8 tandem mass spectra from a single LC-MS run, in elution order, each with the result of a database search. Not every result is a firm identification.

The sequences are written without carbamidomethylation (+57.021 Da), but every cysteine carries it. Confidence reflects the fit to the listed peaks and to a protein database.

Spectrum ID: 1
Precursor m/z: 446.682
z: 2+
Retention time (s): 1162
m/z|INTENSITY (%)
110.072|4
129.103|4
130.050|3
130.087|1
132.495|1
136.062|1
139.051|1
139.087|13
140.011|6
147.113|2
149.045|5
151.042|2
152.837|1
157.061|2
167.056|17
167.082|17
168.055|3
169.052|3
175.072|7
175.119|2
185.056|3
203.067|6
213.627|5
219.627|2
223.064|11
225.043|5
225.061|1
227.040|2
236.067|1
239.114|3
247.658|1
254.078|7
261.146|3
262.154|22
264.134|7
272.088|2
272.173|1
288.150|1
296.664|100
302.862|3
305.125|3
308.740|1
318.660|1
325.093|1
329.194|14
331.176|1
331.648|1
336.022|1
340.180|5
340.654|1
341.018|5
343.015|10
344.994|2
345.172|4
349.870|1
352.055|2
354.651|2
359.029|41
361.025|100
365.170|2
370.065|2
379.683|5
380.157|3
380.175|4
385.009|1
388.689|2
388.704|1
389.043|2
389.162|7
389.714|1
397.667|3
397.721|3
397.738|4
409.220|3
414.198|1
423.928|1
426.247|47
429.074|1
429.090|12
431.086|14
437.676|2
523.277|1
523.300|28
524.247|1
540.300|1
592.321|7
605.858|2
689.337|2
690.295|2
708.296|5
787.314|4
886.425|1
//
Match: DSS(+79.97)PPGPR
Probability correct: 99%
Ion assignments: 175.119 (y1), 272.173 (y2), 329.194 (y3), 426.247 (y4), 213.627 (y4²⁺), 523.300 (y5), 262.154 (y5²⁺), 690.295 (y6), 203.067 (b2), 370.065 (b3), 409.220 (y4-NH3), 592.321 (y6-H3PO4), 296.664 (y6-H3PO4²⁺), 340.180 (y7-H3PO4²⁺), 185.056 (b2-H2O), 272.088 (b3-H3PO4), 352.055 (b3-H2O), 175.072 (a2), 437.676 (p-H2O²⁺)

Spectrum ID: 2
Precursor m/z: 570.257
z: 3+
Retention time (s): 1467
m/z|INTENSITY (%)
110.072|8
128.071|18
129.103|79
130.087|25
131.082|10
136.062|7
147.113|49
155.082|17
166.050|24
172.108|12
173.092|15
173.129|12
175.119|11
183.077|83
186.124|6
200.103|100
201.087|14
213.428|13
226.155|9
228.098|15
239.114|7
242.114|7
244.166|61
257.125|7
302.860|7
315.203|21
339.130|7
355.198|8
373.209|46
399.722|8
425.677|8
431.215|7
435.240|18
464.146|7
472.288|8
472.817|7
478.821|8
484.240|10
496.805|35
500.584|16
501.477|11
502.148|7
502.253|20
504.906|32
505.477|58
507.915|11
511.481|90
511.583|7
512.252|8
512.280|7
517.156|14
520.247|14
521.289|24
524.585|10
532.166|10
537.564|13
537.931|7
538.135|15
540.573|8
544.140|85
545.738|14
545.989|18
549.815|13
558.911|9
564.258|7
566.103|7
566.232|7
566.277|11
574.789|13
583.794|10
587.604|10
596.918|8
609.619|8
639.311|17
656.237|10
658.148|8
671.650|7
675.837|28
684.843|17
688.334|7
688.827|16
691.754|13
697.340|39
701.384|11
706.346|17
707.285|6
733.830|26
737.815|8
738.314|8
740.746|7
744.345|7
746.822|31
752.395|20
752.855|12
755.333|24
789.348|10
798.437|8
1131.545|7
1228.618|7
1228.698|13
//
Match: AQGS(+79.97)TSSTRLHEPEK via the M+1 peak
Probability correct: 40%
Could also be: AQGSTS(+79.97)STRLHEPEK via the M+1 peak - 15%; AQGST(+79.97)SSTRLHEPEK via the M+1 peak - 15%; AQGSTSS(+79.97)TRLHEPEK via the M+1 peak - 5%
Ion assignments for the first candidate: 147.113 (y1), 373.209 (y3), 502.253 (y4), 639.311 (y5), 752.395 (y6), 200.103 (b2), 257.125 (b3), 129.103 (y1-H2O), 130.087 (y1-NH3), 355.198 (y3-H2O), 484.240 (y4-H2O), 583.794 (y10-NH3²⁺), 183.077 (b2-NH3), 239.114 (b3-H2O), 172.108 (a2), 564.258 (p-NH3³⁺), 110.072 (imm H)

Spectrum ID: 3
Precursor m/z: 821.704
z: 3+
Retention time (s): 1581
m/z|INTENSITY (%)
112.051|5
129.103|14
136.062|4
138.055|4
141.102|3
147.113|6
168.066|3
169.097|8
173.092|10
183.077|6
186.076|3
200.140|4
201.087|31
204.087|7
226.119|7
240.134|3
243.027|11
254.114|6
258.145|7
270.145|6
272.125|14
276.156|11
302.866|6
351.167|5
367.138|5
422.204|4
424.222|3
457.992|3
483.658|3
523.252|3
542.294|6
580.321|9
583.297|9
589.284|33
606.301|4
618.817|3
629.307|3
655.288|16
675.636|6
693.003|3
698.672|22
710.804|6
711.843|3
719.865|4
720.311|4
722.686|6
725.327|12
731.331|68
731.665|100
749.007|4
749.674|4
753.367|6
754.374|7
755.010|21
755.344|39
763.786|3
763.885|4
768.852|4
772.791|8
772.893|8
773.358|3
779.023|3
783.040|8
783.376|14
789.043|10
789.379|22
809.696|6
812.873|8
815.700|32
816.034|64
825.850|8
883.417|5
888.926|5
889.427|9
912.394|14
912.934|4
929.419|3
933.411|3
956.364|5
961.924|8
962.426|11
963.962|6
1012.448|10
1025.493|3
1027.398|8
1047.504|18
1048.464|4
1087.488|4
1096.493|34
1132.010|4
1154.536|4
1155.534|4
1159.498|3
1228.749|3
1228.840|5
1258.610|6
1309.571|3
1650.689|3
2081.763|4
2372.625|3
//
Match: EAAPATGSKPDEPGKAGET(+79.97)PSEEK
Probability correct: 99%
Ion assignments: 147.113 (y1), 276.156 (y2), 589.284 (y5), 956.364 (y8), 1027.398 (y9), 1309.571 (y12), 655.288 (y12²⁺), 1650.689 (y15), 825.850 (y15²⁺), 933.411 (y17²⁺), 961.924 (y18²⁺), 1012.448 (y19²⁺), 1096.493 (y21²⁺), 731.331 (y21³⁺), 1132.010 (y22²⁺), 755.010 (y22³⁺), 201.087 (b2), 272.125 (b3), 1025.493 (b11), 1154.536 (b12), 754.374 (b16²⁺), 129.103 (y1-H2O), 258.145 (y2-H2O), 929.419 (y9-H3PO4), 606.301 (y12-H3PO4²⁺), 710.804 (y13-H2O²⁺), 912.934 (y18-H3PO4²⁺), 1047.504 (y21-H3PO4²⁺), 1087.488 (y21-H2O²⁺), 183.077 (b2-H2O), 254.114 (b3-H2O), 351.167 (b4-H2O), 422.204 (b5-H2O), 523.252 (b6-H2O), 888.926 (b19-H3PO4²⁺), 173.092 (a2), 789.043 (p-H3PO4³⁺), 815.700 (p-H2O³⁺), 816.034 (p-NH3³⁺), 141.102 (internal AP-CO), 169.097 (internal AP), 200.140 (internal KA), 240.134 (internal AAP), 270.145 (internal PAT), 542.294 (internal PATGSK), 731.665 (y21³⁺ isotope), 755.344 (y22³⁺ isotope), 789.379 (p-H3PO4³⁺ isotope), 889.427 (b19-H3PO4²⁺ isotope), 962.426 (y18²⁺ isotope), 1155.534 (b12 isotope)

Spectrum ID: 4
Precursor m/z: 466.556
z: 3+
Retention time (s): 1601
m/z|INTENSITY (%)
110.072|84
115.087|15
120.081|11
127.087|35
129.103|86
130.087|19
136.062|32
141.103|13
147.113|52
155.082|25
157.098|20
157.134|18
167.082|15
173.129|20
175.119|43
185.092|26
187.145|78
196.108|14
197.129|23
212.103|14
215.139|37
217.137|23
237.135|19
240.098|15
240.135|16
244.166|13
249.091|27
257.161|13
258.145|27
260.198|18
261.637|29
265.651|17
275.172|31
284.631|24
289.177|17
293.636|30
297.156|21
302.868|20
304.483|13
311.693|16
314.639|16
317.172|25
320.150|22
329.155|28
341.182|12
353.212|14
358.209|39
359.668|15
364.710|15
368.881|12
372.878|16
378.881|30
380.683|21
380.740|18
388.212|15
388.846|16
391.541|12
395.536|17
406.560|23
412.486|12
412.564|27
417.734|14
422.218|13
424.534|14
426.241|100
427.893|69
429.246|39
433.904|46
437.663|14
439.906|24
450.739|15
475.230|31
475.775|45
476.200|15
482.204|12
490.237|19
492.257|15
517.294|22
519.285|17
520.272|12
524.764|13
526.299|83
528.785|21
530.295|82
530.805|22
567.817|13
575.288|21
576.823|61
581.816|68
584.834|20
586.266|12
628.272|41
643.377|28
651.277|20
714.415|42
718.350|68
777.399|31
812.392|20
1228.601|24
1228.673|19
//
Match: M(+15.99)TTVHAITAT(+79.97)QK
Probability correct: 98%
Ion assignments: 147.113 (y1), 275.172 (y2), 628.272 (y5), 314.639 (y5²⁺), 812.392 (y7), 475.230 (y8²⁺), 524.764 (y9²⁺), 575.288 (y10²⁺), 249.091 (b2), 586.266 (b5), 293.636 (b5²⁺), 329.155 (b6²⁺), 129.103 (y1-H2O), 130.087 (y1-NH3), 257.161 (y2-H2O), 258.145 (y2-NH3), 358.209 (y3-H3PO4), 429.246 (y4-H3PO4), 530.295 (y5-H3PO4), 265.651 (y5-H3PO4²⁺), 643.377 (y6-H3PO4), 714.415 (y7-H3PO4), 426.241 (y8-H3PO4²⁺), 475.775 (y9-H3PO4²⁺), 526.299 (y10-H3PO4²⁺), 576.823 (y11-H3PO4²⁺), 185.092 (b2-CH4SO), 284.631 (b5-H2O²⁺), 320.150 (b6-H2O²⁺), 110.072 (imm H)

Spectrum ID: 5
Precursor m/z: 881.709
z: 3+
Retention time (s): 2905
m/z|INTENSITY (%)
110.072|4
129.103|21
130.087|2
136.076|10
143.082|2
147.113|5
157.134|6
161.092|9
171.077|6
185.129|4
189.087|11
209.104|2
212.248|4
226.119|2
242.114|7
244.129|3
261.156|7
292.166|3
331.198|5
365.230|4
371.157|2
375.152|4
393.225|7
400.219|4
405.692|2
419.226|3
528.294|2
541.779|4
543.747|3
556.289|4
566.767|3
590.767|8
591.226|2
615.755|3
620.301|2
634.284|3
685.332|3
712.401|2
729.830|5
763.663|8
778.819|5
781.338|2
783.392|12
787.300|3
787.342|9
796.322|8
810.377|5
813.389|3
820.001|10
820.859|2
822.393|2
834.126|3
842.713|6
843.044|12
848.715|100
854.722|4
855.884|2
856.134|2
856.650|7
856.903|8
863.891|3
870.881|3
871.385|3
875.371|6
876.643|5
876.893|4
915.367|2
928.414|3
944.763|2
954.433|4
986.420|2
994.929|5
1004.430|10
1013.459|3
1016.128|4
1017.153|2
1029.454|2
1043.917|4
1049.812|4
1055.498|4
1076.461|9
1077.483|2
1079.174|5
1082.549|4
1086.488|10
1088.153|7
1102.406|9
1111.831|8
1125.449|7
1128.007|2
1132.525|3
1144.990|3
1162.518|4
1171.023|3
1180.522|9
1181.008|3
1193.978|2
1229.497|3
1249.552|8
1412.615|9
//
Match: AIAHYEQSADYYKGEES(+79.97)NSSANK via the M+1 peak
Probability correct: 85%
Could also be: AIAHYEQSADYYKGEESNS(+79.97)SANK via the M+1 peak - 10%
Ion assignments for the first candidate: 147.113 (y1), 261.156 (y2), 419.226 (y4), 620.301 (y6), 787.300 (y7), 1102.406 (y10), 615.755 (y11²⁺), 778.819 (y13²⁺), 915.367 (y16²⁺), 1043.917 (y18²⁺), 1125.449 (y19²⁺), 1193.978 (y20²⁺), 796.322 (y20³⁺), 1229.497 (y21²⁺), 820.001 (y21³⁺), 185.129 (b2), 393.225 (b4), 556.289 (b5), 685.332 (b6), 813.389 (b7), 1086.488 (b10), 543.747 (b10²⁺), 1249.552 (b11), 1412.615 (b12), 863.891 (b15²⁺), 928.414 (b16²⁺), 129.103 (y1-H2O), 130.087 (y1-NH3), 244.129 (y2-NH3), 1004.430 (y10-H3PO4), 1132.525 (y11-H3PO4), 566.767 (y11-H3PO4²⁺), 729.830 (y13-H3PO4²⁺), 787.342 (y14-H3PO4²⁺), 994.929 (y18-H3PO4²⁺), 1076.461 (y19-H3PO4²⁺), 1144.990 (y20-H3PO4²⁺), 954.433 (b9-NH3), 157.134 (a2), 365.230 (a4), 528.294 (a5), 848.715 (p-H3PO4³⁺), 875.371 (p-H2O³⁺), 209.104 (internal AH), 292.166 (internal YK), 110.072 (imm H), 136.076 (imm Y)

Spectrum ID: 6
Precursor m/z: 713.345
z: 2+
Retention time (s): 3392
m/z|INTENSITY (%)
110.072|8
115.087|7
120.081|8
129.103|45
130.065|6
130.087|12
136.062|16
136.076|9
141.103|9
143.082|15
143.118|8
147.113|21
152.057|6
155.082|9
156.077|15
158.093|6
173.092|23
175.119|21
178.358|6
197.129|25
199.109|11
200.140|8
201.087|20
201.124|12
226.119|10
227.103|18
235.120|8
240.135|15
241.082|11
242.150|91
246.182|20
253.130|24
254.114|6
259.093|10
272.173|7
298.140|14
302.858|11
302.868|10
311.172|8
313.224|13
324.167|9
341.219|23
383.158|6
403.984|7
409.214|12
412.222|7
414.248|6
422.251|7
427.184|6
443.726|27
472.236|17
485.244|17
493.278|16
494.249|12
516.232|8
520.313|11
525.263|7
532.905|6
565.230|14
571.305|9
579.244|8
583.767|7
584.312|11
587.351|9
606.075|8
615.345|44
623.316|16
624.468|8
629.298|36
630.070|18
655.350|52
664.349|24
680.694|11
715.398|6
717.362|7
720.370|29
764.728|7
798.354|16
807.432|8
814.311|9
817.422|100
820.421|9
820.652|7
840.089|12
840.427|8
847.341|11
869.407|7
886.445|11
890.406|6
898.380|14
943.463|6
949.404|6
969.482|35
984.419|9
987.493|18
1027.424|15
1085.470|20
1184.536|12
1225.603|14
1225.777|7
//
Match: AAVVTS(+79.97)PPPTTAPH
Probability correct: 99%
Ion assignments: 156.077 (y1), 253.130 (y2), 324.167 (y3), 623.316 (y6), 720.370 (y7), 817.422 (y8), 409.214 (y8²⁺), 984.419 (y9), 1085.470 (y10), 1184.536 (y11), 143.082 (b2), 242.150 (b3), 341.219 (b4), 235.120 (y2-H2O), 886.445 (y9-H3PO4), 443.726 (y9-H3PO4²⁺), 987.493 (y10-H3PO4), 494.249 (y10-H3PO4²⁺), 583.767 (y11-H2O²⁺), 115.087 (a2), 313.224 (a4), 664.349 (p-H3PO4²⁺), 110.072 (imm H)

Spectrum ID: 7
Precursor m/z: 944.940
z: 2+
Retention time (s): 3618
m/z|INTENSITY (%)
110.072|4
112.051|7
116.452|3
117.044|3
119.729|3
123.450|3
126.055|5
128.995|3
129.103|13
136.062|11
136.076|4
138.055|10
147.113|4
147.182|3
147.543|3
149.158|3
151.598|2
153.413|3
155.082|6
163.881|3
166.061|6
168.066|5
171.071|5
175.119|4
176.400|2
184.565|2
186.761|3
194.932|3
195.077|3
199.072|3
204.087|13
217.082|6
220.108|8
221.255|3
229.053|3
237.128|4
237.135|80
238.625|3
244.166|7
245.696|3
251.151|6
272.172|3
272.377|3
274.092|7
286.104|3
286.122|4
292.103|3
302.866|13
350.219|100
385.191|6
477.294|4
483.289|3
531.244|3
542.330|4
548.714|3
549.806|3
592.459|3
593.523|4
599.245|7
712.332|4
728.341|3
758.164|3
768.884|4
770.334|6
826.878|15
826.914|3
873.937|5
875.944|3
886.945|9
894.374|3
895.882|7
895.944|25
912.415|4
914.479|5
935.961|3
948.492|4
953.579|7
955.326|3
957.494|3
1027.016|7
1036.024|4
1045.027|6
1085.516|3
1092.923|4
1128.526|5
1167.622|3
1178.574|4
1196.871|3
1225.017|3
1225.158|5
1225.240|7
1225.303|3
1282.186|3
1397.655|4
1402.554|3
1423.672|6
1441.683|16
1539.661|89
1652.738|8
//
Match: VHIPEETQENISTS(+79.97)PK
Probability correct: 40%
Could also be: VHIPEETQENIS(+79.97)TSPK - 20%; VHIPEETQENIST(+79.97)SPK - 15%
Ion assignments for the first candidate: 147.113 (y1), 244.166 (y2), 599.245 (y5), 712.332 (y6), 1539.661 (y13), 770.334 (y13²⁺), 1652.738 (y14), 826.878 (y14²⁺), 237.135 (b2), 350.219 (b3), 129.103 (y1-H2O), 1441.683 (y13-H3PO4), 895.944 (p-H3PO4²⁺), 251.151 (internal HI), 110.072 (imm H)

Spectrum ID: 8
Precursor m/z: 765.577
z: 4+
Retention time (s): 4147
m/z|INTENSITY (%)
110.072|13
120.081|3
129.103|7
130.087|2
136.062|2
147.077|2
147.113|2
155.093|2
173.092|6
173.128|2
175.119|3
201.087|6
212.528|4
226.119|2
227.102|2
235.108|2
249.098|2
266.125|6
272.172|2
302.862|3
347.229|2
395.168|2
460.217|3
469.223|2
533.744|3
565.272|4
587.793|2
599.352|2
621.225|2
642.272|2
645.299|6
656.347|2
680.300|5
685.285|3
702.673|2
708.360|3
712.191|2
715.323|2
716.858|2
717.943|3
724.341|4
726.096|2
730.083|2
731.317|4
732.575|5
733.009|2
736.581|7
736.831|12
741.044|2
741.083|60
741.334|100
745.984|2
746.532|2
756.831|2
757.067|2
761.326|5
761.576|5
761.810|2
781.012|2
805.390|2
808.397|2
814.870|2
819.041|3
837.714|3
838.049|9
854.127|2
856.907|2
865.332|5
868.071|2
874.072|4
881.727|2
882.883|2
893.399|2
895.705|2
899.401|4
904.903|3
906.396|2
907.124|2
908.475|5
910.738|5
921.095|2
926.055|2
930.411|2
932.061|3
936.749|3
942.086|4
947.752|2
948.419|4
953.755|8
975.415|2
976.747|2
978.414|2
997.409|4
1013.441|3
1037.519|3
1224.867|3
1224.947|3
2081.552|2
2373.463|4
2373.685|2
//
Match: HQEAVDKEESYES(+79.97)SGEHESLTMESLK
Probability correct: 75%
Could also be: HQEAVDKEESYESS(+79.97)GEHESLTMESLK - 10%; HQEAVDKEES(+79.97)YESSGEHESLTMESLK - 5%; HQEAVDKEESY(+79.97)ESSGEHESLTMESLK - 5%
Ion assignments for the first candidate: 147.113 (y1), 347.229 (y3), 708.360 (y6), 908.475 (y8), 1037.519 (y9), 587.793 (y10²⁺), 724.341 (y13²⁺), 997.409 (y17²⁺), 932.061 (y24³⁺), 731.317 (y25⁴⁺), 266.125 (b2), 395.168 (b3), 565.272 (b5), 680.300 (b6), 808.397 (b7), 469.223 (b8²⁺), 533.744 (b9²⁺), 717.943 (b18³⁺), 129.103 (y1-H2O), 130.087 (y1-NH3), 904.903 (y16-H3PO4²⁺), 948.419 (y17-H3PO4²⁺), 249.098 (b2-NH3), 460.217 (b8-H2O²⁺), 741.083 (p-H3PO4⁴⁺), 761.326 (p-NH3⁴⁺), 110.072 (imm H), 741.334 (p-H3PO4⁴⁺ isotope), 761.576 (p-NH3⁴⁺ isotope)

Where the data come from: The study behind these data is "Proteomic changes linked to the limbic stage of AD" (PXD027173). Sample from Homo sapiens. Cryostat sections lysed in SDS/DTT, alkylated, ethanol precipitated; lysines chemically acetylated with NAS-d3 for global/acetylome, or Fe(III)-IMAC phosphopeptide enrichment; tryptic digestion; nanoLC C18 on Q Exactive HF-X, top20 or top15 DDA. Conditions of this sample: material: brain tissue, entorhinal cortex; clinical group: Alzheimer's disease (Braak stage III-IV); extract: Fe(III)-IMAC phosphopeptide enrichment. The digestion used trypsin. Precursor fragmentation: HCD.